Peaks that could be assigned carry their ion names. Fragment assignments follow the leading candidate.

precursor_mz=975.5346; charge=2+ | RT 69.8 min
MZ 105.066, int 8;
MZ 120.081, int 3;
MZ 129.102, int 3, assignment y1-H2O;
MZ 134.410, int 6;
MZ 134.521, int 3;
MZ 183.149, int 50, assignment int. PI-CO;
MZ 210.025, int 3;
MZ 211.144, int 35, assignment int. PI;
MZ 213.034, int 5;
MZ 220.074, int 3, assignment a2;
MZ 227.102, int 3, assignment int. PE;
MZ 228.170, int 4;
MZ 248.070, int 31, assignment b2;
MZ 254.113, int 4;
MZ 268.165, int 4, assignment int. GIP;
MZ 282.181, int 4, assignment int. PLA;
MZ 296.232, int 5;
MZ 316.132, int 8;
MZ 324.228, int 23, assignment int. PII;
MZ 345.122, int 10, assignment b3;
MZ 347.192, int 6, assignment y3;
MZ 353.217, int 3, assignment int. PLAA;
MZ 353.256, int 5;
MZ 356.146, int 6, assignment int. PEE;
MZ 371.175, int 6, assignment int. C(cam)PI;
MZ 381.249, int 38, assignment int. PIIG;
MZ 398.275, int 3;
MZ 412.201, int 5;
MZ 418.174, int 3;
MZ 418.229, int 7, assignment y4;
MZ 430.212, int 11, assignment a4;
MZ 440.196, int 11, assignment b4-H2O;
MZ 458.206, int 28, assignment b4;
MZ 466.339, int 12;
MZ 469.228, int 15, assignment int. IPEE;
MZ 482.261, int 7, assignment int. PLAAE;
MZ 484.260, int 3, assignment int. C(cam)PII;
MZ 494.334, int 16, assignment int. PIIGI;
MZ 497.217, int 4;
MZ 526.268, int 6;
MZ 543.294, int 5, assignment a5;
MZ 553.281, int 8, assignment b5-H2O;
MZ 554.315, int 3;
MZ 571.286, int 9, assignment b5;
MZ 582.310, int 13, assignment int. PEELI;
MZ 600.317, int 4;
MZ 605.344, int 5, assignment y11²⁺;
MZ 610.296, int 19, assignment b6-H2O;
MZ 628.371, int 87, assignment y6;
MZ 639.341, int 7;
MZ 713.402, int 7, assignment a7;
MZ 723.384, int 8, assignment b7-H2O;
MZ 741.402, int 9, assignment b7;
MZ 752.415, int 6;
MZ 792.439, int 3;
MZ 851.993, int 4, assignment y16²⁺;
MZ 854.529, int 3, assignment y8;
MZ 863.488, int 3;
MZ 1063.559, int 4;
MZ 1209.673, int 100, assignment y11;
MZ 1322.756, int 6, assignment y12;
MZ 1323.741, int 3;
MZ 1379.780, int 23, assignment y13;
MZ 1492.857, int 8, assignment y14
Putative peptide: SC(cam)PIIGIPEELIPLAAEK 99%
Precursor mass error: +0.2 ppm
Share of listed intensity explained: 84%
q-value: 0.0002
Order taken from the database: S1-C2, P8-E10, P13-L14, A16-K18

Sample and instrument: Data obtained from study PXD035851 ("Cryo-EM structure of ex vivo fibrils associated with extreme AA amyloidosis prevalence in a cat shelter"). Sampled organism(s): Felis catus. Sample details: strain: domestic short hair; material: kidney; health: AA amyloidosis with renal failure; setting: animal shelter. The digestion used trypsin. Instrument: Q Exactive; fragmentation: HCD.